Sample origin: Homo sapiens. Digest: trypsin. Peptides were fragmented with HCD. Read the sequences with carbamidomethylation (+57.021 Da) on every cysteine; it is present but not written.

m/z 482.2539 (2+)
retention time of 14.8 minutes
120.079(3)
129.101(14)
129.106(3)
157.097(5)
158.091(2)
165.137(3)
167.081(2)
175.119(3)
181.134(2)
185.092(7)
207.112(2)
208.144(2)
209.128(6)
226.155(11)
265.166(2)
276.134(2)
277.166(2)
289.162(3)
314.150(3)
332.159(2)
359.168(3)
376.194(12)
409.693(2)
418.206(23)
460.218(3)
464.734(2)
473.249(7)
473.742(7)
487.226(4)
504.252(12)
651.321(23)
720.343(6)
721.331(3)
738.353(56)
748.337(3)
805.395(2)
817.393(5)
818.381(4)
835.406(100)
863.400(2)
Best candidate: KPSFQSGGR
How sure: 0.99
Mods: none
Monoisotopic mass: 962.4934 Da
Mass error: -0.1 ppm
Intensity explained: 90%
Bonds covered: 7 of 8
Measured neutral mass: 962.493 Da
Identified fragments: 120.079 = immonium F; 157.097 = internal PS-CO; 158.091 = y1-NH3+; 167.081 = internal PS-H2O; 175.119 = y1+; 185.092 = internal PS; 208.144 = b2-H2O+; 209.128 = b2-NH3+; 226.155 = b2+; 276.134 = internal FQ; 289.162 = y3+; 314.150 = internal PSF-H2O; 332.159 = internal PSF; 359.168 = y4-NH3+; 376.194 = y4+; 409.693 = y8-NH3++; 418.206 = y8++; 460.218 = internal PSFQ; 473.249 = parent-H2O++; 473.742 = parent-NH3++; 487.226 = y5-NH3+; 504.252 = y5+; 651.321 = y6+; 720.343 = y7-H2O+; 721.331 = y7-NH3+; 738.353 = y7+; 817.393 = y8-H2O+; 818.381 = y8-NH3+; 835.406 = y8+